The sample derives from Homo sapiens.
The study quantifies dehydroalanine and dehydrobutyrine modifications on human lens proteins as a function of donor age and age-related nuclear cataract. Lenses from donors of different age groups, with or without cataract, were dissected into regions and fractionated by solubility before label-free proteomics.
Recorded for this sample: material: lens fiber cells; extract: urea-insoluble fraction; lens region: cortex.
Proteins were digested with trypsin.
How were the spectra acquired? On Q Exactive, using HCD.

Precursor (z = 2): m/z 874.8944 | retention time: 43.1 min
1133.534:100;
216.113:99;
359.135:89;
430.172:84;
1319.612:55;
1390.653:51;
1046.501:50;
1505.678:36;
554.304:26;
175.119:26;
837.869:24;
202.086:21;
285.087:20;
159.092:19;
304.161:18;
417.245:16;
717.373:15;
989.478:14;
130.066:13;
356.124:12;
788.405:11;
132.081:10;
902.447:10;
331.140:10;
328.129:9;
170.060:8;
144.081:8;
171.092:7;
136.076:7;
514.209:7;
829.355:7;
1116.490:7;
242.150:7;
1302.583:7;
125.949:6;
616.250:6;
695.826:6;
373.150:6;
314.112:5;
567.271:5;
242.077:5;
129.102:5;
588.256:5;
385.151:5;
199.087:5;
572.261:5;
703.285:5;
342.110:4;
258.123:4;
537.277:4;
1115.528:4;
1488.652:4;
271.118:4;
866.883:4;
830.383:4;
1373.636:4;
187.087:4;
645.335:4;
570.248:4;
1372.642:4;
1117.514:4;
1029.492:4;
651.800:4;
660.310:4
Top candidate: [+57.0215]-WDAWSGSNAYHIER
Estimated probability: 75%
Lower-ranked matches: WD[+57.0215]AWSGSNAYHIER, 10%
The fragments leave the site open.
Taxon: Homo sapiens
Assigned peaks under the best match:
175.119 y1 +R
304.161 y2 +E
417.245 y3 +I
554.304 y4 +H
717.373 y5 +Y
788.405 y6 +A
902.447 y7 +N
989.478 y8 +S
1046.501 y9 +G
1133.534 y10 +S
567.271 y10^2+
1319.612 y11 +W
660.310 y11^2+
1390.653 y12 +A
695.826 y12^2+
1505.678 y13 +D
359.135 b2 +[+57.0215]-WD
430.172 b3 +A
616.250 b4 +W
703.285 b5 +S
537.277 y4-NH3
1115.528 y10-H2O
1302.583 y11-NH3
651.800 y11-NH3^2+
1372.642 y12-H2O
1488.652 y13-NH3
216.113 a1
331.140 a2
588.256 a4
258.123 internal AW
373.150 internal DAW
136.076 imm. Y
159.092 imm. W
1373.636 y12-H2O M+1